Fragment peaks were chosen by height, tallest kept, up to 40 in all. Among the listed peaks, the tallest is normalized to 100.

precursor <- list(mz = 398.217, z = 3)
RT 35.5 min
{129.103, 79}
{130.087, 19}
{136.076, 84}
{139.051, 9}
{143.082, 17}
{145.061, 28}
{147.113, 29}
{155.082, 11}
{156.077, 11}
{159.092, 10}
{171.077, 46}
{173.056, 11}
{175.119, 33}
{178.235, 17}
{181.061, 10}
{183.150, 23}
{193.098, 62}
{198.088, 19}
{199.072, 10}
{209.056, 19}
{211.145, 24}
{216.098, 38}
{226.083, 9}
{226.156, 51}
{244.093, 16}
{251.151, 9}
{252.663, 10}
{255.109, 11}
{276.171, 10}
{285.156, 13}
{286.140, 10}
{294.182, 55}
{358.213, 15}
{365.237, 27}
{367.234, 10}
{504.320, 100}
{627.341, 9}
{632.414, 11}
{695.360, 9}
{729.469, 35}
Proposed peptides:
1. [Carbamidomethyl]-DAGYPKPIFK (moderate, 70%)
2. D[Carbamidomethyl]AGYPKPIFK (very low, 10%)
These differ only in where the modification sits.
Ion assignments, assuming the first: 147.11 (y1 +K), 294.18 (y2 +F), 504.32 (y4 +PI), 252.66 (y4 2+), 632.41 (y5 +K), 729.47 (y6 +P), 365.24 (y6 2+), 173.06 (b1 +[Carbamidomethyl]-D), 244.09 (b2 +A), 129.10 (y1-H2O), 130.09 (y1-NH3), 276.17 (y2-H2O), 226.08 (b2-H2O), 145.06 (a1), 216.10 (a2), 183.15 (int PI-CO), 211.15 (int PI), 226.16 (int PK), 358.21 (int PIF), 136.08 (imm(Y))

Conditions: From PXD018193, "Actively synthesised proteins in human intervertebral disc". The sample originates from Homo sapiens. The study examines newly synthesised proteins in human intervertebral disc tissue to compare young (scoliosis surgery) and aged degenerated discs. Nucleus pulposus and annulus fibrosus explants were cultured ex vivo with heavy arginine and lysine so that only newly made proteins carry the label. Conditions of this sample: material: nucleus pulposus; treatment: ex vivo explant culture with heavy arginine and lysine in hypoxia (1% oxygen); time: 7 days; medium: arginine- and lysine-free alpha-MEM with 10% dialysed FBS, Arg6 and Lys4. Digestion was done with trypsin. Spectra were recorded on Orbitrap Fusion Lumos using HCD fragmentation.